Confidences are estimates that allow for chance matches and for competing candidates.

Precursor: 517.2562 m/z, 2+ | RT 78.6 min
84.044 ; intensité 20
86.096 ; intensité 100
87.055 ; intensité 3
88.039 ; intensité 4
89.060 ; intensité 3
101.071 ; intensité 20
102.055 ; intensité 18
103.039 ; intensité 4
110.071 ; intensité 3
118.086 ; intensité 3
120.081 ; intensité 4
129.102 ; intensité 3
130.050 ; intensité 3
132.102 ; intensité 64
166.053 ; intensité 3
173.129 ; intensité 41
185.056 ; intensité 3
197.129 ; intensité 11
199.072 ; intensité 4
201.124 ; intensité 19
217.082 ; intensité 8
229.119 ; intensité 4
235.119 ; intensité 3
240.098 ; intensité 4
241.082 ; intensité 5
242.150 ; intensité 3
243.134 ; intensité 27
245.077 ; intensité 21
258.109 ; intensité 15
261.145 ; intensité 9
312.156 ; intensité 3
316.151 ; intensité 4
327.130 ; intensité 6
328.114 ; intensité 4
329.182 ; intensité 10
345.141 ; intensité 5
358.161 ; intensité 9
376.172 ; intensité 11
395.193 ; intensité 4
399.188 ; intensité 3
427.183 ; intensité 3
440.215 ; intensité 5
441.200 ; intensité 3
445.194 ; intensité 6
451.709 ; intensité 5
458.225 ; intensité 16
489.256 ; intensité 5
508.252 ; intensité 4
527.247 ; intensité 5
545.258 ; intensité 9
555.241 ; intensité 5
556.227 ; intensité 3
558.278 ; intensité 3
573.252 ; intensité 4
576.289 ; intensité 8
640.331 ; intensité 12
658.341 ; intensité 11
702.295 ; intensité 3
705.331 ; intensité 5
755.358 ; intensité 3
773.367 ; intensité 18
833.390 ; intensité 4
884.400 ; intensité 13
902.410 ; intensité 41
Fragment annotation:
y1 +L	132.10
y2 +E	261.15
y3 +D	376.17
y4 +L	489.26
y5 +S	576.29
b2 +SE	217.08
b3 +Q	345.14
b4 +L	458.23
b5 +S	545.26
b6 +L	658.34
b7 +D	773.37
b8 +E	902.41
y2-H2O	243.13
y3-H2O	358.16
y5-H2O	558.28
b2-H2O	199.07
b3-H2O	327.13
b3-NH3	328.11
b4-H2O	440.22
b4-NH3	441.20
b5-H2O	527.25
b6-H2O	640.33
b7-H2O	755.36
b8-H2O	884.40
precursor-H2O++	508.25
int(LS-CO)	173.13
int(LS)	201.12
int(LD)	229.12
int(EQ-H2O)	240.10
int(QL)	242.15
int(DE)	245.08
int(EQ)	258.11
int(SLD)	316.15
int(QLS)	329.18
int(SLDE)	445.19
Imm-E-H2O	84.04
Imm-L/I	86.10
Imm-D	88.04
Imm-Q	101.07
Imm-E	102.06
Hits:
1) SEQLSLDEL (prob. 70%)
2) SLQESLDEL (prob. 20%)

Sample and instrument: The sample was sourced from Homo sapiens. Conditions of this sample: run type: fraction series; strain: SK-N-MC expressing HLA-A*02:01; material: cells; health: Ewing sarcoma; treatment: interferon gamma; dose: 100 IU/mL; time: 24 h; extract: HLA class I peptides (bb7.2 immunoprecipitation); fraction: 2. These peptides were analyzed without prior protease digestion. Acquisition details: instrument Orbitrap Fusion, fragmentation HCD.